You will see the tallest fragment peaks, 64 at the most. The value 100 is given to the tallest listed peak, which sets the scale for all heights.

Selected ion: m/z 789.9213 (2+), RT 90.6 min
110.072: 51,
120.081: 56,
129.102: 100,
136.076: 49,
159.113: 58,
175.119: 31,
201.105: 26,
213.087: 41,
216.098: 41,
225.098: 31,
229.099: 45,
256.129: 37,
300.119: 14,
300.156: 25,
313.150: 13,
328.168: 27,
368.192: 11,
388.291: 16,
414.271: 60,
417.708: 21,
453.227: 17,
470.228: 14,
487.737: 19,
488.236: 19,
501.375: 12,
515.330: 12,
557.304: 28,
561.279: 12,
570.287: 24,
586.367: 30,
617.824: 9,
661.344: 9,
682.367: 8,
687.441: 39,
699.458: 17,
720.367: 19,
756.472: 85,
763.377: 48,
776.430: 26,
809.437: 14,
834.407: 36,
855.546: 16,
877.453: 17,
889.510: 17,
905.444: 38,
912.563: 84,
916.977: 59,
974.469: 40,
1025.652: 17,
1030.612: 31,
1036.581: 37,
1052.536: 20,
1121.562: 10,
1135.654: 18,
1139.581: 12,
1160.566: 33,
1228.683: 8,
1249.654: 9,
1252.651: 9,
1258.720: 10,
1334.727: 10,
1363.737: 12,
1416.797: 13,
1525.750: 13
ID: TNPMVFLSQFPLGK
Assignment confidence: 99%
Could also be: -
Elemental formula: C74H115N17O19S
Monoisotopic mass: 1577.8276 Da
Error: +0.3 ppm
From protein: HAUS augmin-like complex subunit 3 (Haus3, Q8QZX2)
Residues: 189-202
Species: Mus musculus
Observed mass: 1577.828 Da
Order not fixed by the main ion series: T1-N2, S8-F10, P11-K14
Labelled peaks:
| m/z | ion |
|---|---|
| 120.081 | imm. F |
| 129.102 | y1-H2O |
| 216.098 | b2 |
| 313.150 | b3 |
| 414.271 | y4 |
| 682.367 | y12++ |
| 776.430 | y7 |
| 889.510 | y8 |
| 1036.581 | y9 |
| 1135.654 | y10 |
| 1249.654 | y11-NH3 |
| 1363.737 | y12 |

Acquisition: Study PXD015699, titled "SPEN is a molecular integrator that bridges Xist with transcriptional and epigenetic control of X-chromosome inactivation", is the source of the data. The sample under study is from Mus musculus. Conditions of this sample: material: nuclear extract; extract: GFP-trap immunoprecipitate. The proteins underwent trypsin digestion. Acquisition details: instrument Q Exactive HF-X, fragmentation HCD.